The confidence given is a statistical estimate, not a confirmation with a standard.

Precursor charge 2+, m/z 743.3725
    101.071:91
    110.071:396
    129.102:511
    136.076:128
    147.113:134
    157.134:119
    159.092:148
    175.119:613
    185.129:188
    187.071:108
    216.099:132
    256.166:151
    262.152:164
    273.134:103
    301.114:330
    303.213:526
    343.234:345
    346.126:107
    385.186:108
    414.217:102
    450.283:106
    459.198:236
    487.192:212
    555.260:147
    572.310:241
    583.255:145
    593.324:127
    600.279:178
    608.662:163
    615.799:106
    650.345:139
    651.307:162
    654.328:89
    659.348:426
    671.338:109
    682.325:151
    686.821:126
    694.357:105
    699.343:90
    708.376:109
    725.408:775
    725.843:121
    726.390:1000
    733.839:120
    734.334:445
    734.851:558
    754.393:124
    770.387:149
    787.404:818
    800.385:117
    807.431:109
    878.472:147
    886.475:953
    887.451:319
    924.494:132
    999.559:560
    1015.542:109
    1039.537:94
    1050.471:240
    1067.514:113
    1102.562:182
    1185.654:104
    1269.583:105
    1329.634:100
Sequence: GENWLVQSGPDKR
Confidence: probable
Precursor mass error: -4.5 ppm
Bond coverage: 9 of 12
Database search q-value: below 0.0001
Source protein: Putative lipoprotein (Amuc_2001, B2UP41)
Organism: Akkermansia muciniphila
Measured neutral mass: 1484.730 Da
Stretches of unproven order: G1-E2, G9-D11
Fragment annotation:
    101.071:91 immonium Q
    110.071:396 none
    129.102:511 none
    136.076:128 none
    147.113:134 none
    157.134:119 none
    159.092:148 immonium W
    175.119:613 y1
    185.129:188 none
    187.071:108 b2
    216.099:132 int. QS
    256.166:151 none
    262.152:164 none
    273.134:103 none
    301.114:330 b3
    303.213:526 y2
    343.234:345 none
    346.126:107 none
    385.186:108 none
    414.217:102 int. NWL
    450.283:106 none
    459.198:236 a4
    487.192:212 b4
    555.260:147 none
    572.310:241 y5
    583.255:145 b5-NH3
    593.324:127 y10 2+
    600.279:178 b5
    608.662:163 none
    615.799:106 none
    650.345:139 y11 2+
    651.307:162 none
    654.328:89 none
    659.348:426 y6
    671.338:109 none
    682.325:151 b6-NH3
    686.821:126 none
    694.357:105 none
    699.343:90 b6
    708.376:109 none
    725.408:775 none
    725.843:121 none
    726.390:1000 none
    733.839:120 none
    734.334:445 none
    734.851:558 none
    754.393:124 none
    770.387:149 y7-NH3
    787.404:818 y7
    800.385:117 none
    807.431:109 none
    878.472:147 none
    886.475:953 y8
    887.451:319 none
    924.494:132 none
    999.559:560 y9
    1015.542:109 none
    1039.537:94 none
    1050.471:240 none
    1067.514:113 none
    1102.562:182 none
    1185.654:104 none
    1269.583:105 none
    1329.634:100 none

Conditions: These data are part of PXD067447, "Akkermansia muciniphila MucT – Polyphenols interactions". Material from Akkermansia muciniphila ATCC BAA-835 was analysed. Experimental condition: strain: MucT (ATCC BAA-835); material: cells; medium: basal medium; treatment: vehicle control; time: 21 h. The peptides come from proteins digested with trypsin. Tandem mass spectra were obtained on Orbitrap Exploris 480 by means of HCD fragmentation.